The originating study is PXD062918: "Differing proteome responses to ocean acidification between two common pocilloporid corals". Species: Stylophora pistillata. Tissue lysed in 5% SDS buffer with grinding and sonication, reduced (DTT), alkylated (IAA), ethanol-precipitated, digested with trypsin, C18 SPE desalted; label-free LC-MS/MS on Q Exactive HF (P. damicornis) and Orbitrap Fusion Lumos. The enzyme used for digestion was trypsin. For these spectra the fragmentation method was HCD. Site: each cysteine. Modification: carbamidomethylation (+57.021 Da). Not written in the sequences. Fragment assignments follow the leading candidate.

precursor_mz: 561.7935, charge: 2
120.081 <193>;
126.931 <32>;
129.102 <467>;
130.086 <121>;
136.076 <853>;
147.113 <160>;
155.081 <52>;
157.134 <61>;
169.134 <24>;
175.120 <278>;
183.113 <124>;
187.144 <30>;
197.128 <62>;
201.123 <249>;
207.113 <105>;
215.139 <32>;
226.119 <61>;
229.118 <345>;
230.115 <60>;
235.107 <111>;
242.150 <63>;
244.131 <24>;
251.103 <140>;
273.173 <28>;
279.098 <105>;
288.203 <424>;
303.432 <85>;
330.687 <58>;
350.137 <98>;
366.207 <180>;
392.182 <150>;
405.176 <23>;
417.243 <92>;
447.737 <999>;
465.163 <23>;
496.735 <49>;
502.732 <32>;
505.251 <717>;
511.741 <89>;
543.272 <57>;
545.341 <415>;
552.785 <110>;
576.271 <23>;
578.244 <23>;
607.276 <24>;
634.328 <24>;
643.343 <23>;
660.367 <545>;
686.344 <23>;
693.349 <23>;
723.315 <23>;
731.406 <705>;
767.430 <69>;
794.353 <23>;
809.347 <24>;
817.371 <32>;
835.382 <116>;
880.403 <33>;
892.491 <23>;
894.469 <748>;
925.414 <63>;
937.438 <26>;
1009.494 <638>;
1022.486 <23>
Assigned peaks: 447.74 -> y7++, 136.08 -> imm Y, 894.47 -> y7+, 505.25 -> y8++, 731.41 -> y6+, 1009.49 -> y8+, 660.37 -> y5+, 288.20 -> y2+, 545.34 -> y4+, 229.12 -> b2+, 175.12 -> y1+, 201.12 -> a2+, 366.21 -> y6++, 392.18 -> b3+, 251.10 -> internal DY-CO, 835.38 -> b7+, 235.11 -> internal YA, 552.79 -> precursor-H2O++, 207.11 -> internal YA-CO, 279.10 -> internal DY, 350.14 -> internal DYA, 417.24 -> y3+, 330.69 -> y5++, 496.74 -> y8-NH3++, 817.37 -> b7-H2O+, 273.17 -> y4++, 244.13 -> internal DK, 578.24 -> b5+, 465.16 -> internal DYAD, 643.34 -> y5-NH3+
Candidate sequences:
- IDYADKELR [very high]
Modifications: none
Monoisotopic mass: 1121.5717 Da
Error: +0.7 ppm
Cleavages seen: 8 of 8
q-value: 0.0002
Source protein: Alpha-mannosidase (MAN2B1, A0A2B4SBE9)
Taxon: Stylophora pistillata
Order taken from the database: none